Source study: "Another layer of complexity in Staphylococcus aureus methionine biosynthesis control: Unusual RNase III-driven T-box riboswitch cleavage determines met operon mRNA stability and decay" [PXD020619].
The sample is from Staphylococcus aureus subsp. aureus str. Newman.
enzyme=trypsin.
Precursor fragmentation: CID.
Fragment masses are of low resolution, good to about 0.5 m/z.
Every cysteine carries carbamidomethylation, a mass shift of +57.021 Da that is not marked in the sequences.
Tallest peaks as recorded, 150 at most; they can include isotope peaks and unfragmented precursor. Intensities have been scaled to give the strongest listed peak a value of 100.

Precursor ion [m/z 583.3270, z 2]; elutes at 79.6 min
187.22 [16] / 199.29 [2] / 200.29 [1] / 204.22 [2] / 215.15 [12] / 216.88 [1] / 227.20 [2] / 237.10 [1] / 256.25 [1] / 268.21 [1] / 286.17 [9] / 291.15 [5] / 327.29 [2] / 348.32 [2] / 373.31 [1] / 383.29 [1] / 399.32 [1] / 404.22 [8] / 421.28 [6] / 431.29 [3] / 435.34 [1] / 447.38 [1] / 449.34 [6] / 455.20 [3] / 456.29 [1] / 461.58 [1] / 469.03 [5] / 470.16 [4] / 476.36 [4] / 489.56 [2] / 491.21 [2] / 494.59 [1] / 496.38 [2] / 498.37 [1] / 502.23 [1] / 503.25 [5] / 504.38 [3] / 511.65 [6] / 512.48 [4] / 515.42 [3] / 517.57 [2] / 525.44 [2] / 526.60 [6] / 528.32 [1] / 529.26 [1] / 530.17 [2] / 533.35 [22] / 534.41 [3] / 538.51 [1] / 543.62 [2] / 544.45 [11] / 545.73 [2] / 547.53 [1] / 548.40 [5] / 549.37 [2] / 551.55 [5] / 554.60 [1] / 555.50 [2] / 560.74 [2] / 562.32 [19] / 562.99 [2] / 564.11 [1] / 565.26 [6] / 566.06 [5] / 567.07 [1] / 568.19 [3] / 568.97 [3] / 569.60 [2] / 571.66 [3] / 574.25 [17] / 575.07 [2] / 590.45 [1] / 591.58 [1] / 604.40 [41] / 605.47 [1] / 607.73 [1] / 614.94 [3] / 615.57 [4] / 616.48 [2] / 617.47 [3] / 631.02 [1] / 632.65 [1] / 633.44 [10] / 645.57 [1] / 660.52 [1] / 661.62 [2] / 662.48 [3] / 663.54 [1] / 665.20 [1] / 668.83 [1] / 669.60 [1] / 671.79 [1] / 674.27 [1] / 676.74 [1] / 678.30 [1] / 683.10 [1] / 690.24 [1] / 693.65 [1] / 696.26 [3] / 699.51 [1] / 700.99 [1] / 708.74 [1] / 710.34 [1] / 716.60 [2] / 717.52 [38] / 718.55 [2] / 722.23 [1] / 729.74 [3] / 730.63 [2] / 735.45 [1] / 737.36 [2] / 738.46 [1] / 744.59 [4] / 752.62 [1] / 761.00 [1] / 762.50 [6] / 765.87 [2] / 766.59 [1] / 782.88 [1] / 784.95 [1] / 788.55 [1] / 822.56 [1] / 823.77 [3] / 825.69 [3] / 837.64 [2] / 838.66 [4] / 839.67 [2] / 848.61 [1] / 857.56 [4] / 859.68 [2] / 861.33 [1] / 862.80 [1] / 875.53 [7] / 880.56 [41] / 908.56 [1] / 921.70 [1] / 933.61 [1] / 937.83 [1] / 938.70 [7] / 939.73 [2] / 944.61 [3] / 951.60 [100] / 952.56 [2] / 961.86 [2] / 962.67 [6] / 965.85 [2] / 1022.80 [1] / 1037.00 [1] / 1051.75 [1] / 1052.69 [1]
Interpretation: not identified
Measured neutral mass: 1164.639 Da